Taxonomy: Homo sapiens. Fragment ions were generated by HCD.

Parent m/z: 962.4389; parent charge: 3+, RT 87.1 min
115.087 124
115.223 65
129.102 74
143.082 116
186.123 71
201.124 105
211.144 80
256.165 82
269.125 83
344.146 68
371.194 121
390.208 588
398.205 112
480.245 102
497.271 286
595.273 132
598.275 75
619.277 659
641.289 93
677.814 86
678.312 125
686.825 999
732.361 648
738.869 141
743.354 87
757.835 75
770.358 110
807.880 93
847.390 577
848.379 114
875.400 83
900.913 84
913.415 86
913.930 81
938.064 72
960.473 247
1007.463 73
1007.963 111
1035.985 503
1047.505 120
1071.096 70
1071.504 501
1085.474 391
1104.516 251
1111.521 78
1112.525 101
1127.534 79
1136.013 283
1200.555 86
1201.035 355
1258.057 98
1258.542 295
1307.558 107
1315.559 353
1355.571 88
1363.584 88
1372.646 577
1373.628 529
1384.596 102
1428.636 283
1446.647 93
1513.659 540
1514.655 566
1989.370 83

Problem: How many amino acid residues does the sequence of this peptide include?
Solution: A total of 30 residues.

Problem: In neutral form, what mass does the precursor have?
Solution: First m/z − 1.00728, then × 3: 2884.295 Da.

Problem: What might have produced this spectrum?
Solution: {"AALDDEEAGGRPAMEPGNGSLDLGGDSAGR": 0.99}

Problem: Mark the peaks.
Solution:
686.825  y15^2
619.277  y7
732.361  y8
390.208  y4
847.390  y9
1372.646  y15
1514.655  b15+i
1513.659  b15
1035.985  y22^2
1071.504  y23^2
1085.474  b11
1315.559  y27^2
1136.013  y24^2
1104.516  y12
960.473  y10
678.312  y15-NH3^2
115.087  a2
371.194  b4
1047.505  y11
143.082  b2
1007.963  y21^2+i
201.124  internal SL
1384.596  b14
1258.057  y26^2
1363.584  y28-NH3^2
677.814  y15-H2O^2
1200.555  y25^2
900.913  y19^2
269.125  internal PGN
256.165  b3
1007.463  y21^2
344.146  internal LDD